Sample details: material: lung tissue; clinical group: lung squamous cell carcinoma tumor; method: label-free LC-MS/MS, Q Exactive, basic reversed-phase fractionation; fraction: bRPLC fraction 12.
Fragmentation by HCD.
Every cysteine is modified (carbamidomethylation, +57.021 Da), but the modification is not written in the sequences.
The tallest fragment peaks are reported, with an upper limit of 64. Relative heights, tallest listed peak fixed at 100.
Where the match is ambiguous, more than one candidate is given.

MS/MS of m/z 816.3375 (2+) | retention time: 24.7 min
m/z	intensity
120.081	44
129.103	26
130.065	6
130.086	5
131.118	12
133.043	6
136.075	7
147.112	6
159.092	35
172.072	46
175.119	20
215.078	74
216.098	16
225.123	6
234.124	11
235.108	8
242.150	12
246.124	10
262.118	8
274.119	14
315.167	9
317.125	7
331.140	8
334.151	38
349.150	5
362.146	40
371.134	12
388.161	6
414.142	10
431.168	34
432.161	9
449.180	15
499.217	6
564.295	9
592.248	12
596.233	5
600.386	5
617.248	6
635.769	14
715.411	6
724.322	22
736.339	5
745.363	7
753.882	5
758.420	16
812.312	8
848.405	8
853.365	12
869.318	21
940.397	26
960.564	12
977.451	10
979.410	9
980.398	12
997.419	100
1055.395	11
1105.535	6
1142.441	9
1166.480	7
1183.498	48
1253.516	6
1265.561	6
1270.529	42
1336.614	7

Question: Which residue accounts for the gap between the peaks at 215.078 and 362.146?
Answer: A gap of 147.068 fits phenylalanine (F), residue mass 147.068.

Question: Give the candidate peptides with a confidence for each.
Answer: (+43.01)-GNFSWGSECCTRK
ID confidence: almost certain, 99%

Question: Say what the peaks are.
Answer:
120.08  F immonium
129.10  y1-H2O
130.09  y1-NH3
133.04  C(cam) immonium
147.11  y1
159.09  W immonium
215.08  b2
234.12  internal-NF-CO
235.11  internal-FS
246.12  internal-SW-CO
262.12  internal-NF
274.12  internal-SW
331.14  internal-SWG
334.15  a3
349.15  internal-NFS
362.15  b3
431.17  b4-H2O
449.18  b4
499.22  y8(2+)
564.30  y4
592.25  y9(2+)
617.25  b5-H2O
635.77  y10(2+)
724.32  y5
853.37  y6
940.40  y7
979.41  y8-H2O
980.40  y8-NH3
997.42  y8
1166.48  y9-NH3
1183.50  y9
1270.53  y10